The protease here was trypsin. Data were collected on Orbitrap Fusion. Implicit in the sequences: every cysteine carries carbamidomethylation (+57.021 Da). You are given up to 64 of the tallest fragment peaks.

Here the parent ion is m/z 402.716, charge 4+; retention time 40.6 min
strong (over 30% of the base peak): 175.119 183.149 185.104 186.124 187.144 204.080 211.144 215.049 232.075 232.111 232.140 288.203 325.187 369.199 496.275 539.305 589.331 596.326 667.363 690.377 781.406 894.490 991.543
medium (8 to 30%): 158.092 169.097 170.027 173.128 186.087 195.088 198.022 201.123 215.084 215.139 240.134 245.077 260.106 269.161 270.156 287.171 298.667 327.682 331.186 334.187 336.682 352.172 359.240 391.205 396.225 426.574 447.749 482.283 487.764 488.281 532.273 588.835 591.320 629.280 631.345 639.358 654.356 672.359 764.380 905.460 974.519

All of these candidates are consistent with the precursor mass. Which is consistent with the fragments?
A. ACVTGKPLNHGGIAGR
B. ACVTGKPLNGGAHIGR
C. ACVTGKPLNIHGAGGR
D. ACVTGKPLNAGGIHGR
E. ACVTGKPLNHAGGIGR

It is D, ACVTGKPLNAGGIHGR.

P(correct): 99%
Identified fragments: y1 at 175.119; y2 at 232.140; y3 at 369.199; y3++ at 185.104; y4 at 482.283; y5 at 539.305; y5++ at 270.156; y6 at 596.326; y6++ at 298.667; y7 at 667.363; y7++ at 334.187; y8 at 781.406; y8++ at 391.205; y9 at 894.490; y9++ at 447.749; y10 at 991.543; y10++ at 496.275; y10+++ at 331.186; y12++ at 588.835; y13++ at 639.358; y13+++ at 426.574; b2 at 232.075; y1-NH3 at 158.092; y3-NH3 at 352.172; y8-NH3 at 764.380; y10-NH3 at 974.519; y10-NH3++ at 487.764; a2 at 204.080; int. VT-CO at 173.128; int. PL-CO at 183.149; int. NA at 186.087; int. GK at 186.124; int. HG at 195.088; int. VT at 201.123; int. PL at 211.144; int. CV-CO at 232.111; int. CV at 260.106; int. TGK-H2O at 269.161; int. TGK at 287.171; int. PLN at 325.187; int. PLNA at 396.225